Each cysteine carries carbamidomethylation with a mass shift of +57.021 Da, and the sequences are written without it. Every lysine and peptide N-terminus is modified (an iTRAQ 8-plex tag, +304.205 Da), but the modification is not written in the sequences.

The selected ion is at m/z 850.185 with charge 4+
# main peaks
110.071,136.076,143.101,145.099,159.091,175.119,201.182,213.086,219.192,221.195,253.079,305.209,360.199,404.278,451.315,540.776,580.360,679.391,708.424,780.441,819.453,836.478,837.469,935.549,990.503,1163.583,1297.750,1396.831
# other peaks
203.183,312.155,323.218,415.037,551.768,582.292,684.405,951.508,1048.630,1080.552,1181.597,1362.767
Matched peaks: 451.315 is y1, 836.478 is y4, 837.469 is b6, 580.360 is y2, 935.549 is y5, 159.091 is Imm-W, 679.391 is b4, 780.441 is b5, 213.086 is internal DP, 1163.583 is b9-H2O, 708.424 is y3, 819.453 is b6-H2O, 951.508 is b7, 312.155 is internal PDV, 1048.630 is y6, 1080.552 is b8, 1181.597 is b9, 1362.767 is y8
Call: SSSLTGNETLAEDDPDVWQLVQQEK - confident
Chemical formula: C132[13C]14H233N37[15N]2O53
Calculated mass: 3396.7146 Da
Matched intensity: 46%
Cleavages seen: 13 of 24
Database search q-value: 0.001
Protein: Serine hydroxymethyltransferase (C7M84_017570, A0A423SJP6)
Residues: 15-39
Residues the ladder does not order: S1-L4, L10-V17, W18-Q19

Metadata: Species sampled: Penaeus vannamei. Recorded for this sample: material: hepatopancreas; treatment: white spot syndrome virus infection; time: 12 h post infection. Digestion enzyme: trypsin. Analysis was carried out on Q Exactive HF.